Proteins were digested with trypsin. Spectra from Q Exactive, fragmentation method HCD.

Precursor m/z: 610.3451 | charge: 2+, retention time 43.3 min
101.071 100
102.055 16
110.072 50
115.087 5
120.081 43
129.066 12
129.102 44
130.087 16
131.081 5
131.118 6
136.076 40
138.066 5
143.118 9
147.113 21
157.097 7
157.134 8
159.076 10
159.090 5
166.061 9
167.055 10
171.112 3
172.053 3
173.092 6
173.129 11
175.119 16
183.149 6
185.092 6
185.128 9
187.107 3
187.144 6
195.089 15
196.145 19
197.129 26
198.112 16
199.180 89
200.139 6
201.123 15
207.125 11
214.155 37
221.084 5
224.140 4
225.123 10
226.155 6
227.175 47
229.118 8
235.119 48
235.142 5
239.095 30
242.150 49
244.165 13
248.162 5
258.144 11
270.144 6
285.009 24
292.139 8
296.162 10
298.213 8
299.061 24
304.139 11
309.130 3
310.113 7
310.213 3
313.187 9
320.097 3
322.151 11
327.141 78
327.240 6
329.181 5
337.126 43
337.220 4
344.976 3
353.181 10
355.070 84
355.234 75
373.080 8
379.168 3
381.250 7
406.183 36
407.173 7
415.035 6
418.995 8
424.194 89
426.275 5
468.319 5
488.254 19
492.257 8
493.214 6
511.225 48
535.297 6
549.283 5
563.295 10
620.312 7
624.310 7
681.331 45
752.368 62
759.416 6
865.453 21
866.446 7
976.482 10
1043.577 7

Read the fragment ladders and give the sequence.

The precursor m/z of 610.3451 at charge 2+ translates to a neutral mass of 1218.676 Da.

Stepping through the y ions from the C-terminus, beginning from water plus a proton (19.018):
y(n) 327.141: +308.123 = a gap of unknown composition
y(n) 424.194: +97.053 = P
y(n) 511.225: +87.031 = S
y(n) 624.310: +113.085 = L/I
y(n) 681.331: +57.021 = G
y(n) 752.368: +71.037 = A
y(n) 865.453: +113.085 = L/I
What remains between the final y ion and the whole peptide (MH+)? 354.23 = a gap of unknown composition

Starting from a proton (1.007), the b series reads from the N-terminus:
b2 227.175: +226.168 = possibly L/I + L/I
b3 355.234: +128.059 = Q
b4 468.319: +113.085 = L/I

Partial sequence: [gap 226.168]QLAGLSP[gap 308.123]. Any L could be I.

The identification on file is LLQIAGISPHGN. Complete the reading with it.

226.168 = LL (calculated 226.168)
308.123 = HGN (calculated 308.123)
Peptide mass: 1218.672 Da (calculated).

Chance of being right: 0.99
What each peak is: 101.071 imm. Q; 110.072 imm. H; 199.180 a(2)+; 227.175 b(2)+; 242.150 int. IAG; 258.144 int. GIS; 292.139 int. PHG; 304.139 int. SPH-H2O; 309.130 y(3)-H2O+; 310.113 y(3)-NH3+; 313.187 int. QIA; 322.151 int. SPH; 327.141 y(3)+; 327.240 a(3)+; 329.181 int. AGIS; 337.220 b(3)-H2O+; 355.234 b(3)+; 406.183 y(4)-H2O+; 424.194 y(4)+; 468.319 b(4)+; 488.254 y(10)-H2O++; 493.214 y(5)-H2O+; 511.225 y(5)+; 624.310 y(6)+; 681.331 y(7)+; 752.368 y(8)+; 865.453 y(9)+; 976.482 y(10)-NH3+